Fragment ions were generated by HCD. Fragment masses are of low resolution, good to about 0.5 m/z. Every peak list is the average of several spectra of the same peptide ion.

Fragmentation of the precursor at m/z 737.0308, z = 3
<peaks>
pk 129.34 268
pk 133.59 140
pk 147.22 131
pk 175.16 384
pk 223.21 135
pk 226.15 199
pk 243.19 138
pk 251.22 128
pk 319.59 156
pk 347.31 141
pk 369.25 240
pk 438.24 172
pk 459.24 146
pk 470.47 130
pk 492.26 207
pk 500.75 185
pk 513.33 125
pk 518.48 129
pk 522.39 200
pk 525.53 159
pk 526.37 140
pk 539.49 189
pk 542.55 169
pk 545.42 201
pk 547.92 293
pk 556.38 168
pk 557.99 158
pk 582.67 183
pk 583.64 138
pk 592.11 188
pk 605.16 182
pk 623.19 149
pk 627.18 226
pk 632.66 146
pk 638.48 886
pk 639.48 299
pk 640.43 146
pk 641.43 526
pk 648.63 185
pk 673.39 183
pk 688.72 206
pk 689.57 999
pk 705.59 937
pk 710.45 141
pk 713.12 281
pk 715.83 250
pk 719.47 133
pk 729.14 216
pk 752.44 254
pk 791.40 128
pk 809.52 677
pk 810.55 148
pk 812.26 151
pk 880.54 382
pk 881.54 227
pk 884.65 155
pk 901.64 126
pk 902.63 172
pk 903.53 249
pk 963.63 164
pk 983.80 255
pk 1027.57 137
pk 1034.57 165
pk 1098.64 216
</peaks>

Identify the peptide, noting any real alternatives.
1) NQDTKPVTVQAM(+15.99)AGNPATGHR: high

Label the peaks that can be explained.
175.16 y1 | 226.15 b2-NH3 | 243.19 b2 | 369.25 y3 | 459.24 b4 | 556.38 b10++ | 592.11 b11++ | 638.48 y6 | 639.48 y6 isotope | 752.44 y7 | 809.52 y8 | 810.55 y8 isotope | 812.26 y16++ | 880.54 y9 | 881.54 y9 isotope | 884.65 b8 | 1027.57 y10 | 1098.64 y11

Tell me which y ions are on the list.
y1, y3, y6, y7, y8, y9, y10, y11 and y16.

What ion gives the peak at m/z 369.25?
You are looking at y3 at m/z 369.25, which corresponds to the last 3 residues (GHR), charge 1+.

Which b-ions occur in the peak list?
b2, b4, b8, b10 and b11.